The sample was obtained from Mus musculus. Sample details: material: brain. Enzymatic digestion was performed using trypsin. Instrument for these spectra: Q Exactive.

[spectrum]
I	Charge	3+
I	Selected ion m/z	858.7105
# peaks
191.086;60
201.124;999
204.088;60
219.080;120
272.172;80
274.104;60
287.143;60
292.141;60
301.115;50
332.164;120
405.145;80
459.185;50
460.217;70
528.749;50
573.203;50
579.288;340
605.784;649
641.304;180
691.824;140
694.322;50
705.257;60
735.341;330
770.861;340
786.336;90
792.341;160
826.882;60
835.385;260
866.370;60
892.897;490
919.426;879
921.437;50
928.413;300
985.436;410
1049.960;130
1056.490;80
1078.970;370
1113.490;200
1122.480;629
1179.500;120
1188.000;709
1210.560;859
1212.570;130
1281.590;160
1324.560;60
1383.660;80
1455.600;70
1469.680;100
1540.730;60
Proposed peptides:
  TVMSGENADEASTAPGHPQDGSYPR | 99%
Mods: none | Matched intensity: 71% | Cleavages seen: 17 of 24 | Protein's organism: Mus musculus | Precursor neutral mass: 2573.110 Da | Residues the ladder does not order: T1-V2, S4-G5, P15-G16, P18-Q19, G21-Y23, P24-R25
Ion assignments:
ion	m/z
internal-MS-CO	191.086
b2	201.124
internal-MS	219.080
y2	272.172
internal-SGE	274.104
internal-PGH	292.141
internal-GEN	301.115
b3	332.164
internal-MSGE	405.145
y8²⁺	460.217
y9²⁺	528.749
y5	579.288
y11²⁺	605.784
y12²⁺	641.304
y13²⁺	691.824
y6	694.322
y14²⁺	735.341
y15²⁺	770.861
y16²⁺	835.385
y17²⁺	892.897
y8	919.426
y18²⁺	928.413
y19²⁺	985.436
y20²⁺	1049.960
y9	1056.490
y11	1210.560
y12	1281.590
y14	1469.680
y15	1540.730